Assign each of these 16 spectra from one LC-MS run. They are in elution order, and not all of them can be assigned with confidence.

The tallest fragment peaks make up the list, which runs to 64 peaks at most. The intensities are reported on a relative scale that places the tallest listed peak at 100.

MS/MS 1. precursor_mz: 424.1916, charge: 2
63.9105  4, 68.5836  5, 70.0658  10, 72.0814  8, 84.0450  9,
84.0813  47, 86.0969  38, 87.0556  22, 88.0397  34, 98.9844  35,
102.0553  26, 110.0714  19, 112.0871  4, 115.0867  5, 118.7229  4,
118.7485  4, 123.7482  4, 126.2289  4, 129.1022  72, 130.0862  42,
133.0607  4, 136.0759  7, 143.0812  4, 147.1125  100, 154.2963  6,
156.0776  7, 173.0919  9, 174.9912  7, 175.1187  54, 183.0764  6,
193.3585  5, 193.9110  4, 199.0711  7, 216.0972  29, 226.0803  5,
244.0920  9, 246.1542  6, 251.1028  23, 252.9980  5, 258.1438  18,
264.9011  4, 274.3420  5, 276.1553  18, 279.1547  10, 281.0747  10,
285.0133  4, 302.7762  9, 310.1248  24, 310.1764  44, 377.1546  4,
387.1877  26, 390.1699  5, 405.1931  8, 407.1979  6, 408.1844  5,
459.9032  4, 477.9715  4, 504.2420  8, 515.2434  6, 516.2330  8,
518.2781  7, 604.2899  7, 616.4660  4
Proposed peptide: NEAQEEK (confidence 65%)
Labelled peaks: y1+ at 147.1125 | y2+ at 276.1553 | y3+ at 405.1931 | y5+ at 604.2899 | b2+ at 244.0920 | y1-H2O+ at 129.1022 | y1-NH3+ at 130.0862 | y2-H2O+ at 258.1438 | y3-H2O+ at 387.1877 | y4-H2O+ at 515.2434 | y4-NH3+ at 516.2330 | b2-H2O+ at 226.0803 | a1+ at 87.0556 | a2+ at 216.0972 | imm. E-H2O at 84.0450 | imm. K-NH3 at 84.0813 | imm. E at 102.0553

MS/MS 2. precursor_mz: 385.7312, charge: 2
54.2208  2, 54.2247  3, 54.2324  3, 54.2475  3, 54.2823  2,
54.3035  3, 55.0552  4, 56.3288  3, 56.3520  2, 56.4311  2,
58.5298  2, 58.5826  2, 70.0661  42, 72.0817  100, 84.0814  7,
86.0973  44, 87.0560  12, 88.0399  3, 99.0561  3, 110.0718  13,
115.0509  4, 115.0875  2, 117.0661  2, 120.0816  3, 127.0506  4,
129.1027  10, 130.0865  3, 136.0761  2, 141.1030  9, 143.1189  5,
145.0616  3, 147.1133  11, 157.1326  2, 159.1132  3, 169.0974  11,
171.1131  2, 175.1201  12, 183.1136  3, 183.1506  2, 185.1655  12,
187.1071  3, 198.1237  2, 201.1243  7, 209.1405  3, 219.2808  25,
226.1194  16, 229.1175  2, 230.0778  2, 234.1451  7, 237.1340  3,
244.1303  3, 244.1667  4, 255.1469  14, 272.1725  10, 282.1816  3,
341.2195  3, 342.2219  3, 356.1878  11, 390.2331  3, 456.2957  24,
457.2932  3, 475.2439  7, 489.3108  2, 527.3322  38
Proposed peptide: GSVAALPR (confidence 60%)
Labelled peaks: y1+ at 175.1201 | y2+ at 272.1725 | y4+ at 456.2957 | y5+ at 527.3322 | b2+ at 145.0616 | b3+ at 244.1303 | y2-NH3+ at 255.1469 | b2-H2O+ at 127.0506 | b3-H2O+ at 226.1194 | a2+ at 117.0661 | VA-CO internal at 143.1189 | SV-CO internal at 159.1132 | SV-H2O internal at 169.0974 | VA internal at 171.1131 | SV internal at 187.1071 | ALP internal at 282.1816 | imm. P at 70.0661 | imm. V at 72.0817 | imm. L/I at 86.0973

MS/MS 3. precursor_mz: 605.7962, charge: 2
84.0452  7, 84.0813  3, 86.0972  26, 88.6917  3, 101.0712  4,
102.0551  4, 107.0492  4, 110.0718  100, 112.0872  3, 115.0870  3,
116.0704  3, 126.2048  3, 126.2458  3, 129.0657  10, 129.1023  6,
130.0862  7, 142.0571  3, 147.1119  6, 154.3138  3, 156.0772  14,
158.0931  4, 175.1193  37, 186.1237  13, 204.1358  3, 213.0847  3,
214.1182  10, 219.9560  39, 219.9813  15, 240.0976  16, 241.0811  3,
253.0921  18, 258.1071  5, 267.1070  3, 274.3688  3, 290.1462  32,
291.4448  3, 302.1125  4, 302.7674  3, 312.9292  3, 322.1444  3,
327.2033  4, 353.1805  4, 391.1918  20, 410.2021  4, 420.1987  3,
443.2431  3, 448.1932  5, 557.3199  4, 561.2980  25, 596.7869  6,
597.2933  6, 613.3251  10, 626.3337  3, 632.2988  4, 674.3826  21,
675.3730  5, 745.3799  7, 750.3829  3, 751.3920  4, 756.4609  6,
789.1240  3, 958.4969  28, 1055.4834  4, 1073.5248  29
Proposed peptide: no reliable match

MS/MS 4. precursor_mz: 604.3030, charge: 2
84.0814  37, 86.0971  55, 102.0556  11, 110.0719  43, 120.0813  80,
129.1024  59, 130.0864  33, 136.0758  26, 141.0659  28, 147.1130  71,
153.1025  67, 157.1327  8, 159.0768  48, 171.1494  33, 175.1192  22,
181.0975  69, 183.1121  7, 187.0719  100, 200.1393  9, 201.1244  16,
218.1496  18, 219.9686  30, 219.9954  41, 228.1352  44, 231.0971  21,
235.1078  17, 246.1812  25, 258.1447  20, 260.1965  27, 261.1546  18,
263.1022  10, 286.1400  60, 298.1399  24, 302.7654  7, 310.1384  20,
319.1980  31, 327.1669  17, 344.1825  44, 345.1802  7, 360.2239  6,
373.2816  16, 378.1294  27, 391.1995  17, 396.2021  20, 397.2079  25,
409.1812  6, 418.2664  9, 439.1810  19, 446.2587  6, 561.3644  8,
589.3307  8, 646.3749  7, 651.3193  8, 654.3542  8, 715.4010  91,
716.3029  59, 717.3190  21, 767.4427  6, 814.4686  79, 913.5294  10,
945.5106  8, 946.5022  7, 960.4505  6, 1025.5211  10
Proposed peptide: FDDLQTQVNK (confidence 85%)
Monoisotopic mass: 1206.5881 Da
Source protein: Muscle-specific protein 300 kDa (Msp300, M9MRD1)
Organism: Drosophila melanogaster
Labelled peaks: y1+ at 147.1130 | y2+ at 261.1546 | y3+ at 360.2239 | y5+ at 589.3307 | b2+ at 263.1022 | b3+ at 378.1294 | y1-H2O+ at 129.1024 | y1-NH3+ at 130.0864 | a2+ at 235.1078 | imm. K-NH3 at 84.0814 | imm. L/I at 86.0971 | imm. F at 120.0813

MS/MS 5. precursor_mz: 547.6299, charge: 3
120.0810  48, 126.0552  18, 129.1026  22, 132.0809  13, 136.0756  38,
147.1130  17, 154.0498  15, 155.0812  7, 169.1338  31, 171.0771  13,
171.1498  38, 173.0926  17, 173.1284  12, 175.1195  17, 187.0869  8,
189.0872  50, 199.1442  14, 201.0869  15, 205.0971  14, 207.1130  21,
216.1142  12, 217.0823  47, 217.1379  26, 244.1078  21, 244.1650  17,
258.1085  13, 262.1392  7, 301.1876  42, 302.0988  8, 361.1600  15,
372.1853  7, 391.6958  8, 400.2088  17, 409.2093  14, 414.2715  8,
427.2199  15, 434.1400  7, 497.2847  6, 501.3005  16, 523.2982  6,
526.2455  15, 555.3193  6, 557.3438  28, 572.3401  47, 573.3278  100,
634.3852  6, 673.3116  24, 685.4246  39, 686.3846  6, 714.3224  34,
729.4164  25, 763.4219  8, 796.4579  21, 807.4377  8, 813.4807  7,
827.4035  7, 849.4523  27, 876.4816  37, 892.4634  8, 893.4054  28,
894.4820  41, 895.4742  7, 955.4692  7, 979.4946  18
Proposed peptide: none found
A peptide near this m/z would explain some peaks: AYVHNELQIASIGPK (3+, m/z 547.30): y1+ at 147.1130 | y2+ at 244.1650 | y3+ at 301.1876 | y4+ at 414.2715 | y5+ at 501.3005 | y6+ at 572.3401 | y7+ at 685.4246 | b6+ at 714.3224 | y8+ at 813.4807 | b7+ at 827.4035 | b8+ at 955.4692

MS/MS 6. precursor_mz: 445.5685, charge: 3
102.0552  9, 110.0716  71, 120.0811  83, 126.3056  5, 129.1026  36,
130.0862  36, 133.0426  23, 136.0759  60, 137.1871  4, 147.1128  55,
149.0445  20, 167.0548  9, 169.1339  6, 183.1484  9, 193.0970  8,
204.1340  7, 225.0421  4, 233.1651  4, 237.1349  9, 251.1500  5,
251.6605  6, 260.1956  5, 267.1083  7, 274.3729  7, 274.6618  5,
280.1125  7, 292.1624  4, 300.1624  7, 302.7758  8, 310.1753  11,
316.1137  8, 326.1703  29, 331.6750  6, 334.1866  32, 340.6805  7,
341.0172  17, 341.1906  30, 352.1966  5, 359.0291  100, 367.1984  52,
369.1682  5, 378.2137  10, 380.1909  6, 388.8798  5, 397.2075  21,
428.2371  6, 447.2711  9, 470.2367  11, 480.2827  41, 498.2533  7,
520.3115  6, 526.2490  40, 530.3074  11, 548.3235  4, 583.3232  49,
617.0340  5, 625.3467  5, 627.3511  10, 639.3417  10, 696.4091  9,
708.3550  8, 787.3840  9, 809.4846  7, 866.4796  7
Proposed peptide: unknown

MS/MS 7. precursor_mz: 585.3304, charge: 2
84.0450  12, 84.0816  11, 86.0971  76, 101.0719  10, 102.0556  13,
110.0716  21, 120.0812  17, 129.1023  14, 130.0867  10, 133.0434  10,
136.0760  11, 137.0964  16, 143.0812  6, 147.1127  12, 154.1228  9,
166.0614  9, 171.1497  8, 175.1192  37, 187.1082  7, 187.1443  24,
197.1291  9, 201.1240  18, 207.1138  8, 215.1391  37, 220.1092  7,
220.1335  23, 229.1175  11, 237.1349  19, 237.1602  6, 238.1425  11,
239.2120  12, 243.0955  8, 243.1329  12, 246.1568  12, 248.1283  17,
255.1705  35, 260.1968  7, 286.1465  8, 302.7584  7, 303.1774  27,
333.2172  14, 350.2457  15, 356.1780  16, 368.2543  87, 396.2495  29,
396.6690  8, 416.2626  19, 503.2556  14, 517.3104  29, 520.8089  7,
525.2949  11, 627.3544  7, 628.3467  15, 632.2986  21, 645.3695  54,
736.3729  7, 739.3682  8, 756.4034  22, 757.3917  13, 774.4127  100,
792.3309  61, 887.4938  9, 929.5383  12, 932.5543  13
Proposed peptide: none found

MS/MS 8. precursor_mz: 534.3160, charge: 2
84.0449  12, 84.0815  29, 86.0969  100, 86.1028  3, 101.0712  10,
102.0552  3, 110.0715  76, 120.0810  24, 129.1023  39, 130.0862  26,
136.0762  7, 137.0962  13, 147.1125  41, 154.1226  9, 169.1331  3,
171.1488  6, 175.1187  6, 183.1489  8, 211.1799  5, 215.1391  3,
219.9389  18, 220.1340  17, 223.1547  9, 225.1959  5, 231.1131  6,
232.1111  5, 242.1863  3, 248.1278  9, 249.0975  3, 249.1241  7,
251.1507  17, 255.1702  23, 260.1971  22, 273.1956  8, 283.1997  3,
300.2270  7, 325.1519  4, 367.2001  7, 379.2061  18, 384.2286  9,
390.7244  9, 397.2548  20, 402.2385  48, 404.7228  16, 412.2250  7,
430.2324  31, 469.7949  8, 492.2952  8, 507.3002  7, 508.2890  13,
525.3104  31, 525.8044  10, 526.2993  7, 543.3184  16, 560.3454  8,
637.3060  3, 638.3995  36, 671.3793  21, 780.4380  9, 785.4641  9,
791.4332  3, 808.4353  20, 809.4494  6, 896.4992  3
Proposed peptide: VSDKLQHLK (confidence 25%); or VSDLKQHLK (confidence 5%)
Labelled peaks (top candidate): y1+ at 147.1125 | y2+ at 260.1971 | y3+ at 397.2548 | y4+ at 525.3104 | y5+ at 638.3995 | b4+ at 430.2324 | b5+ at 543.3184 | b6+ at 671.3793 | b7+ at 808.4353 | b7++ at 404.7228 | y1-H2O+ at 129.1023 | y1-NH3+ at 130.0862 | y2-H2O+ at 242.1863 | y4-NH3+ at 508.2890 | b4-H2O+ at 412.2250 | a4+ at 402.2385 | a7+ at 780.4380 | parent-NH3++ at 525.8044 | HL-CO internal at 223.1547 | HL internal at 251.1507 | LQHL internal at 492.2952 | imm. Q-NH3 at 84.0449 | imm. K-NH3 at 84.0815 | imm. L/I at 86.0969 | imm. Q at 101.0712 | imm. H at 110.0715

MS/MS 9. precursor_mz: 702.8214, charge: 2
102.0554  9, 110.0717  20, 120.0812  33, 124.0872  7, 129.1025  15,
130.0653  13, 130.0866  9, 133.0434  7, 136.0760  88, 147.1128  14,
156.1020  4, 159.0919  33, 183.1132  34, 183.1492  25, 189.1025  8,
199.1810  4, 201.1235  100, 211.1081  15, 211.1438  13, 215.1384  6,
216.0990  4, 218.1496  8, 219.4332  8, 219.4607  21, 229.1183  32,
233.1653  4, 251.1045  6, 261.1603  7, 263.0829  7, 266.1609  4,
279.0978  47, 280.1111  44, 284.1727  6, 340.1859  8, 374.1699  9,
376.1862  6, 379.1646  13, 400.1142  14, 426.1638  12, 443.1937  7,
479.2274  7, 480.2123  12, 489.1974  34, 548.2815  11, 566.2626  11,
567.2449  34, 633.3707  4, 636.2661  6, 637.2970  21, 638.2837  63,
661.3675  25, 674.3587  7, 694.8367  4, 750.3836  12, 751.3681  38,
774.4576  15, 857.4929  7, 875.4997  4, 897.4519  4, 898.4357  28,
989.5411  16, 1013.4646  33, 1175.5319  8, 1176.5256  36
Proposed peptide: not identified

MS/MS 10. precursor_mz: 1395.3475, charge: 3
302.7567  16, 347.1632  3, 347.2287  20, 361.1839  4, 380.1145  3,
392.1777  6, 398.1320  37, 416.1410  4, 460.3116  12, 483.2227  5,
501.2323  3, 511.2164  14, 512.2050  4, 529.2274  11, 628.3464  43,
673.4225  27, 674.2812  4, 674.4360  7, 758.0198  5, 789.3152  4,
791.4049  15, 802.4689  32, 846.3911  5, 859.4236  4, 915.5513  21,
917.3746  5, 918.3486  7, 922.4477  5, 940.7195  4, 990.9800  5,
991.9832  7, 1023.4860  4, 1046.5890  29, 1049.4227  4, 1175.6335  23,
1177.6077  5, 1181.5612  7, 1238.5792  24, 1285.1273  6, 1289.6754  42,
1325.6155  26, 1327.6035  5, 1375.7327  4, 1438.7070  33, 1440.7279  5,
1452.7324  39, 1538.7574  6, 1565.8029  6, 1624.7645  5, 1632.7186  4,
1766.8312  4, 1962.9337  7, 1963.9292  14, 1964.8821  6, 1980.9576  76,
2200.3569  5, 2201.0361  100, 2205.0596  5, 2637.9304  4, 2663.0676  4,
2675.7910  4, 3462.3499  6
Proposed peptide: none found

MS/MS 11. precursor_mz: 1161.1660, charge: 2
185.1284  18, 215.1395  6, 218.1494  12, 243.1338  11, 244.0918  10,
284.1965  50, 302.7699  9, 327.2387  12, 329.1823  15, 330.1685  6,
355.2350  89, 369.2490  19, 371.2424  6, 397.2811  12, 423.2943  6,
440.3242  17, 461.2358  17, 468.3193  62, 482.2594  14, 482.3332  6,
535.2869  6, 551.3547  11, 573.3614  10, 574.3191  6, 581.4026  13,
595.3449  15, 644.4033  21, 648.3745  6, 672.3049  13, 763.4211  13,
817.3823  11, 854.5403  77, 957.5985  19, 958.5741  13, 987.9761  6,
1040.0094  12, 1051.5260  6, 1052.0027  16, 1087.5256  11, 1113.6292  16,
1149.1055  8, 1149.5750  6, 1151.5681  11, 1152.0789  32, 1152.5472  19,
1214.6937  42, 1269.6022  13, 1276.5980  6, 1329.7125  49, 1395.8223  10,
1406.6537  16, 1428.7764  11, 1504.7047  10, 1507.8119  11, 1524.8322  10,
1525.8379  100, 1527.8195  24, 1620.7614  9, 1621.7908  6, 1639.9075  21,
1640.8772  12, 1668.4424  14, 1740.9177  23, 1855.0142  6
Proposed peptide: unidentified
A peptide near this m/z would explain some peaks: ALVAIITNPVNTC[+57.0215]VPIAAEILK (2+, m/z 1160.67): b2+ at 185.1284 | b3+ at 284.1965 | b4+ at 355.2350 | b5+ at 468.3193 | y5+ at 573.3614 | b6+ at 581.4026 | y8+ at 854.5403 | y10+ at 1113.6292

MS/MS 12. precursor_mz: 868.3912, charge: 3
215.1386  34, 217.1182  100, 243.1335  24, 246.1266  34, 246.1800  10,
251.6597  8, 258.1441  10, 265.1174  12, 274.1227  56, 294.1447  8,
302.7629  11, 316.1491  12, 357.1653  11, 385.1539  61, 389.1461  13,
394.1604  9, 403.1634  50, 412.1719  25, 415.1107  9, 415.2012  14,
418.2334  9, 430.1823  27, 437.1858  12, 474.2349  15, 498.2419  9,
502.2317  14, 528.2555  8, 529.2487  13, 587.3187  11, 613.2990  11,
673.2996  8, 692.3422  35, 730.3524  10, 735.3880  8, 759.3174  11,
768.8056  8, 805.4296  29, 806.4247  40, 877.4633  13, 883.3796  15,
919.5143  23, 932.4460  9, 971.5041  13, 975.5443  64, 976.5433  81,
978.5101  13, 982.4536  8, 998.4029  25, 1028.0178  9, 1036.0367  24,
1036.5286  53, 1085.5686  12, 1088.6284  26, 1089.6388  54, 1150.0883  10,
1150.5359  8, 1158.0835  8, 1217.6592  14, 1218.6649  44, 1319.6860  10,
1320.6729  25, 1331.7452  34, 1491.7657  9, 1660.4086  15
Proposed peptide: no peptide assigned

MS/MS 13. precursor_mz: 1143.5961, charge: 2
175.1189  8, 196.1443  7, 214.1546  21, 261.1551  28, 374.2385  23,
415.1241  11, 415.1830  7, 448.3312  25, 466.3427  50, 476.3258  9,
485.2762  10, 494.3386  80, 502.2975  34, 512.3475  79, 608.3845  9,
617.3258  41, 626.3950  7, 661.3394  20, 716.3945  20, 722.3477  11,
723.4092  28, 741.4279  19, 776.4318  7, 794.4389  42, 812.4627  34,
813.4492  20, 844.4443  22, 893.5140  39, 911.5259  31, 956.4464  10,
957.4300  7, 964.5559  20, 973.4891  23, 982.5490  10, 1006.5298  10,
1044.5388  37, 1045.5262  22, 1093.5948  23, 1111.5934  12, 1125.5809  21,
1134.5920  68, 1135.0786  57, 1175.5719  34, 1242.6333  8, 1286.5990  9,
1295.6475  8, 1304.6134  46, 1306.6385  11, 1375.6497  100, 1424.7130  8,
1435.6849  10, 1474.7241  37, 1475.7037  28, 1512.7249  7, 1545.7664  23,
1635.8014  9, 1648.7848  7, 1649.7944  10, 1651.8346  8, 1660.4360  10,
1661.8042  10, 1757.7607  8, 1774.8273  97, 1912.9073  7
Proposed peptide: unassigned

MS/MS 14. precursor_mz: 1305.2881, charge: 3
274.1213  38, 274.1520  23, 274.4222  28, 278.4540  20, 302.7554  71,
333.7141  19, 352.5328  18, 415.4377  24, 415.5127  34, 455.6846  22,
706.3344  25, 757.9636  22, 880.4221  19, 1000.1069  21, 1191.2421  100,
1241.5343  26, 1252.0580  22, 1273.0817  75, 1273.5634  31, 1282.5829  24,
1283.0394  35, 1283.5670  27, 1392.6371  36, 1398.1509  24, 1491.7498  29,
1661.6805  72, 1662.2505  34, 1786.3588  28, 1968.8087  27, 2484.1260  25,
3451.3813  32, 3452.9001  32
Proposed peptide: none found

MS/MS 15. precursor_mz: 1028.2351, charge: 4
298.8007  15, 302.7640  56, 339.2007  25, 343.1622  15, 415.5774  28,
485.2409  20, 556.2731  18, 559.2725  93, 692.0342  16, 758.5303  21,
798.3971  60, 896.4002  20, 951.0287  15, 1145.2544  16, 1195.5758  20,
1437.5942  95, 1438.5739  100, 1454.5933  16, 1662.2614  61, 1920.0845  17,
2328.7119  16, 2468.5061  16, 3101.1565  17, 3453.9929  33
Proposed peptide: no confident match

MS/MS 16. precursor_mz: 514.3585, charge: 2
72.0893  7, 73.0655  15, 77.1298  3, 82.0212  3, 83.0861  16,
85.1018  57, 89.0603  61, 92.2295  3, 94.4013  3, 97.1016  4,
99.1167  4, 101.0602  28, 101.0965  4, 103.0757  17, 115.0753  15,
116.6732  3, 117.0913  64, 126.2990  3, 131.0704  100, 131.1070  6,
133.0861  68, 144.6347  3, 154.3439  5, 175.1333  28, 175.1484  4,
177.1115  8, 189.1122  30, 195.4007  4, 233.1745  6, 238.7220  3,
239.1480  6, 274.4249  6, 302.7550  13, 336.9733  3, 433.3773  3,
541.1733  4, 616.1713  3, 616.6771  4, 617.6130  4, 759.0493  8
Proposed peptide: no reliable match

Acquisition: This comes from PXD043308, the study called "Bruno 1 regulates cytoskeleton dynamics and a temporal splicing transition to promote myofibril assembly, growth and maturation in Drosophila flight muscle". Derived from Drosophila melanogaster. Conditions of this sample: material: flight muscle. The proteins were cleaved with trypsin. Fragment spectra were generated by HCD and measured on Q Exactive HF.